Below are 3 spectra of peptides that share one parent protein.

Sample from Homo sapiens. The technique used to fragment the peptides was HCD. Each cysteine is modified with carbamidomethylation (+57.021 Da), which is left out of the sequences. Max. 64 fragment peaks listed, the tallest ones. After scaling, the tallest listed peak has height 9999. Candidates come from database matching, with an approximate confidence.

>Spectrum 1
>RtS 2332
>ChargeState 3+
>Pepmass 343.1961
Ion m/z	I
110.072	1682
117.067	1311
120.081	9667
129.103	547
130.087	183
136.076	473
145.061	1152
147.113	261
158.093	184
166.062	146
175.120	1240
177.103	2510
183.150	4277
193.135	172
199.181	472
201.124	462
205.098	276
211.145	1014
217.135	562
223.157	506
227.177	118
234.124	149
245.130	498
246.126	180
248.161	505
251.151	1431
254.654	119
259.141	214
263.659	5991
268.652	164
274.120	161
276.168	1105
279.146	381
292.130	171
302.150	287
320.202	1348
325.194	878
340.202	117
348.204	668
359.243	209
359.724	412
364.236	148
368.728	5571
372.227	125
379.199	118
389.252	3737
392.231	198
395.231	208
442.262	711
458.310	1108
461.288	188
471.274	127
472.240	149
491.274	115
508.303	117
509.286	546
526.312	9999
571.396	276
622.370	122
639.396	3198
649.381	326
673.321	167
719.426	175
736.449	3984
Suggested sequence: SGFPIHLTR
Estimated probability: 0.99
Peak assignments: y4 526.312 | imm F 120.081 | y4 2+ 263.659 | y6 2+ 368.728 | int PI-CO 183.150 | y6 736.449 | y3 389.252 | y5 639.396 | int GF-CO 177.103 | imm H 110.072 | int IH 251.151 | y5 2+ 320.202 | a2 117.067 | y1 175.120 | b2 145.061 | y2 276.168 | int PI 211.145 | y7 2+ 442.262 | int PIH 348.204 | int FP-CO 217.135 | y4-NH3 509.286 | int IH-CO 223.157 | int FP 245.130 | y6-H2O 2+ 359.724 | int GFP 302.150 | int GF 205.098 | y2-NH3 259.141 | int PIHL 461.288 | y1-NH3 158.093 | y6-NH3 719.426 | b3 292.130 | b3-H2O 274.120 | int IHL 364.236 | y3-NH3 372.227 | y5-NH3 622.370 | y4-H2O 2+ 254.654 | y4-H2O 508.303

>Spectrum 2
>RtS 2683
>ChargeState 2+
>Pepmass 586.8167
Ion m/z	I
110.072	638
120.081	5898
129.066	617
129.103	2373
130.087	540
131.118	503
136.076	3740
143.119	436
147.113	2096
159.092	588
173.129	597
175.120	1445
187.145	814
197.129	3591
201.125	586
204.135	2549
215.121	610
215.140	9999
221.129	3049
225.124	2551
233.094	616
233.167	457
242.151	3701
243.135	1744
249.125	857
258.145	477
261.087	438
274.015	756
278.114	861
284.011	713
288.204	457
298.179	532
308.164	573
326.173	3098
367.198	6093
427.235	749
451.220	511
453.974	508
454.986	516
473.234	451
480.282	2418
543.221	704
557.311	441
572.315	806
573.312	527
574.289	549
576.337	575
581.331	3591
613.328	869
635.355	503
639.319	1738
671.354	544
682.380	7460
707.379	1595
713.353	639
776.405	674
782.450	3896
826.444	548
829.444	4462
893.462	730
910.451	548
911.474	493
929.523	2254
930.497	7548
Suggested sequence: EITFTTIYGK
Estimated probability: 0.99
Peak assignments: a2 215.140 | y8 930.497 | y6 682.380 | y3 367.198 | imm F 120.081 | y7 829.444 | imm Y 136.076 | y5 581.331 | b3-H2O 326.173 | int TF-CO 221.129 | b2-H2O 225.124 | y2 204.135 | y4 480.282 | y1-H2O 129.103 | y1 147.113 | b2 243.135 | int TF 249.125 | b5-H2O 574.289 | y1-NH3 130.087 | int TFTT 451.220

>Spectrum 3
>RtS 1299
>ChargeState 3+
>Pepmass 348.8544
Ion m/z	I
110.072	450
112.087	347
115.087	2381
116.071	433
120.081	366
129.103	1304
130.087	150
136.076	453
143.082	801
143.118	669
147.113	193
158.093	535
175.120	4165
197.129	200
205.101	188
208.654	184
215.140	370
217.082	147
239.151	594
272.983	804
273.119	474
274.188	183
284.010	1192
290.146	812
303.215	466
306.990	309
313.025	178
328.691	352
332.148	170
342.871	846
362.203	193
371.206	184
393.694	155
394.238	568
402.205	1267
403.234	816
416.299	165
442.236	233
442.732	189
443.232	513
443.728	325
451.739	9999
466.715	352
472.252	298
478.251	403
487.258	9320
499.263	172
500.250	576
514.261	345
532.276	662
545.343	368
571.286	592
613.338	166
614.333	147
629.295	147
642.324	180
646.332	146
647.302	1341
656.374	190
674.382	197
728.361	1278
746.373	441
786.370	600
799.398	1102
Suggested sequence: AAVRDEIDR
Estimated probability: 0.99
Peak assignments: y7 2+ 451.739 | y8 2+ 487.258 | y1 175.120 | a2 115.087 | y5 647.302 | y6 2+ 402.205 | y3 403.234 | y2 290.146 | b2 143.082 | y4 532.276 | y6-NH3 786.370 | int VRDE 500.250 | y1-NH3 158.093 | y2-NH3 273.119 | y8-H2O 2+ 478.251 | imm R-NH3 112.087 | y4-H2O 514.261 | y7-H2O 2+ 442.732 | int VRD 371.206 | b6 642.324 | y6-NH3 2+ 393.694 | y5-H2O 629.295

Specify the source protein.
Cytochrome P450 7B1 (CYP7B1, O75881).

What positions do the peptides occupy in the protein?
EITFTTIYGK (190-199), AAVRDEIDR (316-324), SGFPIHLTR (335-343).

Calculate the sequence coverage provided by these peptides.
The peptides cover 28 of the 506 residues, i.e. 6%.